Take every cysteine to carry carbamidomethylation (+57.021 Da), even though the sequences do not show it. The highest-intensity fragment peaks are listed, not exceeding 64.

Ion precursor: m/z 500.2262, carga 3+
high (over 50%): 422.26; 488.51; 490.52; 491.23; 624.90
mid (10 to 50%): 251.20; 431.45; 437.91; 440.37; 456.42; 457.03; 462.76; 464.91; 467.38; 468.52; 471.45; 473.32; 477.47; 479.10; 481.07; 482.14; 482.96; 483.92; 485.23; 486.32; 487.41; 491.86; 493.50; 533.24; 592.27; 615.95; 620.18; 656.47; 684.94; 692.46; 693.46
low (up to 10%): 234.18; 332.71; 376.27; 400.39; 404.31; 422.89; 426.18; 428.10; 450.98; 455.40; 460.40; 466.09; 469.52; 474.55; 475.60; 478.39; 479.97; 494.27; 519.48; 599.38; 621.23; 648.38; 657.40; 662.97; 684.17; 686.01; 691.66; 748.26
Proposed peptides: {"IHFHESQSENDR": "confident, 99%"}
Mods: none
Intensity explained: 24%
Backbone bonds with an ion: 8 of 11
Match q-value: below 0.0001
Labelled peaks: {"404.31": "y3", "533.24": "y4", "620.18": "y5", "748.26": "y6", "624.90": "y10(2+)", "693.46": "y11(2+)", "462.76": "y11(3+)", "251.20": "b2", "332.71": "b5(2+)", "376.27": "b6(2+)", "440.37": "b7(2+)", "483.92": "b8(2+)", "662.97": "b11(2+)", "621.23": "y5+i"}

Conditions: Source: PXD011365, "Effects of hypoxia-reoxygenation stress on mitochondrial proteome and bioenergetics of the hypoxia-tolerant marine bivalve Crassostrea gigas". Sample: Magallana gigas. The sample: material: gill mitochondria; extract: phosphoprotein-enriched mitochondrial proteins. The enzyme used for digestion was trypsin. MS2 resolution: low (0.5 m/z tolerance).